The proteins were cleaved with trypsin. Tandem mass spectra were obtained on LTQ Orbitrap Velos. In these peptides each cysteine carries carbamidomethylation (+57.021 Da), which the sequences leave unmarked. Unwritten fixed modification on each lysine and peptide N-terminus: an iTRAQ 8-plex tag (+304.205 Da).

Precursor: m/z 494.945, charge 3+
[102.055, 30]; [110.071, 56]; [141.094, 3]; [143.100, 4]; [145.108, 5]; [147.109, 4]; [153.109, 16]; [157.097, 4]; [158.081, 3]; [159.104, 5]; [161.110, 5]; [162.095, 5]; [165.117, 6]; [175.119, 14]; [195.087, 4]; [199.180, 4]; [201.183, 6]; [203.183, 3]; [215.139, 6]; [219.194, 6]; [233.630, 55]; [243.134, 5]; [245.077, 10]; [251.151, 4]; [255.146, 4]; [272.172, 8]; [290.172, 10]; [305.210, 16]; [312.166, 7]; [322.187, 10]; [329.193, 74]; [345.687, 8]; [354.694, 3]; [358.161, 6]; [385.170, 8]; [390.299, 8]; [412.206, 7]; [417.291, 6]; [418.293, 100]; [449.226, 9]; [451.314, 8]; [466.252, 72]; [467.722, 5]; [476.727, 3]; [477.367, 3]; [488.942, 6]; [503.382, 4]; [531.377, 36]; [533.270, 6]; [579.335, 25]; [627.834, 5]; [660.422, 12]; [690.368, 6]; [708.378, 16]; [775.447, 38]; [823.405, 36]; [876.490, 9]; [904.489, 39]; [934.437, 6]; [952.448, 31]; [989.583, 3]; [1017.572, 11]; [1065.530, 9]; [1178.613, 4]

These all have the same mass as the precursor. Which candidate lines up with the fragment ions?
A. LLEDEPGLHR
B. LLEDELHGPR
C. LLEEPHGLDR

LLEDELHGPR, labeled B.

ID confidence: firm, 99%
Peak labels:
102.055,immonium E
110.071,immonium H
175.119,y1
195.087,internal HG
215.139,internal LE-CO
233.630,y4++
243.134,internal LE
245.077,internal ED
251.151,internal LH
255.146,y2-NH3
272.172,y2
290.172,y5++
305.210,cleaved tag
312.166,y3-NH3
329.193,y3
345.687,y6-H2O++
354.694,y6++
358.161,internal LED
390.299,a1
412.206,y7++
418.293,b1
449.226,y4-NH3
466.252,y4
467.722,y8-H2O++
476.727,y8++
488.942,precursor-H2O+++
503.382,a2
531.377,b2
533.270,y9++
579.335,y5
660.422,b3
690.368,y6-H2O
708.378,y6
775.447,b4
823.405,y7
904.489,b5
934.437,y8-H2O
952.448,y8
989.583,a6
1017.572,b6
1065.530,y9